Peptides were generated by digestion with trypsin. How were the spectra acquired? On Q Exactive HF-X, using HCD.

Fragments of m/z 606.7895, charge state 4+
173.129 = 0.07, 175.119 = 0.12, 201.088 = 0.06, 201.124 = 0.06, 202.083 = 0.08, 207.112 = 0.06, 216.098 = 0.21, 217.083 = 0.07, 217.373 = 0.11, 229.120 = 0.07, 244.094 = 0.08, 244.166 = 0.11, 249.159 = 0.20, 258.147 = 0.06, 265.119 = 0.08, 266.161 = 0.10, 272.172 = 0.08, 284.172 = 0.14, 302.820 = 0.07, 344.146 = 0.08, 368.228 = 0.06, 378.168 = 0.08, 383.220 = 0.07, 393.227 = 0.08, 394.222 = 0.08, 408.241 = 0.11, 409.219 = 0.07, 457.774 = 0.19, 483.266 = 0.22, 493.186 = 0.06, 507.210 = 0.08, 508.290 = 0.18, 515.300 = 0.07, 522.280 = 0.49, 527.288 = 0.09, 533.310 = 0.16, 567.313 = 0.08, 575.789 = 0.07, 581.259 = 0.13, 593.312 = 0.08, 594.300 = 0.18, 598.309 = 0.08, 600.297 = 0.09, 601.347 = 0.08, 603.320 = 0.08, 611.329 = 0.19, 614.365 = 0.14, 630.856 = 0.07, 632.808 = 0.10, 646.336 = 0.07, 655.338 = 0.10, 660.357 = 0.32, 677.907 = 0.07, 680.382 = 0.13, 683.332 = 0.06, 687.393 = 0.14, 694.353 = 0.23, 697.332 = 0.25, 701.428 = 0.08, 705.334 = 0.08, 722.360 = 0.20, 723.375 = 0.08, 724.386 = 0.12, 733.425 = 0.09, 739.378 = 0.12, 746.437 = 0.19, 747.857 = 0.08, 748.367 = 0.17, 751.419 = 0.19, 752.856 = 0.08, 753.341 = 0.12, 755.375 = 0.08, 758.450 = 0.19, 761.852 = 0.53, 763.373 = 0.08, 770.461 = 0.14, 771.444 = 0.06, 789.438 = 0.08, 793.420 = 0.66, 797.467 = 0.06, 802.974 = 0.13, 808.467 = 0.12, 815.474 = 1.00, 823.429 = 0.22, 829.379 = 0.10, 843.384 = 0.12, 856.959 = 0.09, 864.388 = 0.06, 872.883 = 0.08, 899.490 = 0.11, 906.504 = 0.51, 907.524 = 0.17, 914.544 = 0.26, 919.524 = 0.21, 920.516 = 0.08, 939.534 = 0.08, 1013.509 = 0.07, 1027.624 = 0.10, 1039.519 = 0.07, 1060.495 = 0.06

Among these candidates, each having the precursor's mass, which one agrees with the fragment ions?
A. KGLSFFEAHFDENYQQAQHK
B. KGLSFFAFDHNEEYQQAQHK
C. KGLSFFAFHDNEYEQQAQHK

B: KGLSFFAFDHNEEYQQAQHK. Matched b and y fragment ions: 9 for A, 14 for B and 12 for C.

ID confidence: confident
Assignments:
258.15 GLS internal
266.16 y2-H2O
284.17 y2
368.23 b4-H2O
394.22 y3-H2O
483.27 y4
515.30 b5-H2O
533.31 b5
575.79 b10^2
594.30 y5-NH3
611.33 y5
632.81 b11^2
680.38 b6
697.33 b12^2
722.36 y6-NH3
739.38 y6
751.42 b7
752.86 b13-H2O^2
753.34 b13-NH3^2
761.85 b13^2
843.38 b14^2
864.39 y14-NH3^2
872.88 y14^2
1013.51 b9